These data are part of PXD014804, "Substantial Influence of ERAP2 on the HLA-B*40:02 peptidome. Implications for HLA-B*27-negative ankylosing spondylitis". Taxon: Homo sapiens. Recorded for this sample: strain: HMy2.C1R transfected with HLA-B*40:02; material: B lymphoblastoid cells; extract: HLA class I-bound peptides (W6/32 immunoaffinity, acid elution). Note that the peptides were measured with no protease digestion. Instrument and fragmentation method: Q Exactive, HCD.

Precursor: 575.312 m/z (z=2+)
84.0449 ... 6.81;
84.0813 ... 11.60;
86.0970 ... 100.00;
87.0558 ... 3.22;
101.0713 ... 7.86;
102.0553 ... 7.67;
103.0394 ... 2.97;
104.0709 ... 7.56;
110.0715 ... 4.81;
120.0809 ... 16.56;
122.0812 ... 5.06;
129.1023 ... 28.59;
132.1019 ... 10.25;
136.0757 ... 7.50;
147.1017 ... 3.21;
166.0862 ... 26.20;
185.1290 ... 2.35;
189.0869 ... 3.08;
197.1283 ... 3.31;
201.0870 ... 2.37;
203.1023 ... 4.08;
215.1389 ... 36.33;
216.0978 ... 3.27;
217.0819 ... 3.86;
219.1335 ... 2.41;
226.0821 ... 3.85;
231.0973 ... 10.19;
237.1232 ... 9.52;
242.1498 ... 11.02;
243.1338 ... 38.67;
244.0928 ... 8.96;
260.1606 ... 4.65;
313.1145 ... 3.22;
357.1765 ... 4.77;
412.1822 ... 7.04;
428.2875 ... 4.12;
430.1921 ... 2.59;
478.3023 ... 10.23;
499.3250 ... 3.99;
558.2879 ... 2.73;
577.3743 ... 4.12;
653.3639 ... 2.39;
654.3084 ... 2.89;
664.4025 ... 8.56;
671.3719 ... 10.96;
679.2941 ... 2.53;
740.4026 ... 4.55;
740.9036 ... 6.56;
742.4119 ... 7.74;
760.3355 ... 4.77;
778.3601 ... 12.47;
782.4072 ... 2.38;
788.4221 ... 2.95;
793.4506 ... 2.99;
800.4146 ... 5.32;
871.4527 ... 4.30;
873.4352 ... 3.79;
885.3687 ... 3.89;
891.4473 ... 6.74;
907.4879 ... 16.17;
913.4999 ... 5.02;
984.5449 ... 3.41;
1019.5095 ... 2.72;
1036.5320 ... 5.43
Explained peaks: 84.04 imm(E-H2O); 84.08 imm(K-NH3); 86.10 imm(L/I); 87.06 imm(N); 102.06 imm(E); 120.08 imm(F); 166.09 y1; 185.13 int(IA); 189.09 int(ES-CO); 215.14 a2; 216.10 int(EN-CO); 217.08 int(ES); 226.08 int(EN-H2O); 237.12 y2; 243.13 b2; 244.09 int(EN); 357.18 b3; 428.29 int(SVKI); 430.19 int(NESV); 478.30 y4; 577.37 y5; 654.31 b6-H2O; 664.40 y6; 782.41 b7-H2O; 793.45 y7; 800.41 b7; 907.49 y8; 913.50 b8; 984.54 b9; 1019.51 y9-NH3; 1036.53 y9
Possible peptides: {"IENESVKIAF": 0.99}
Molecular formula: C52H84N12O17
Monoisotopic mass: 1148.6077 Da
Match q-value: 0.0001
Species: Homo sapiens
Precursor neutral mass: 1148.609 Da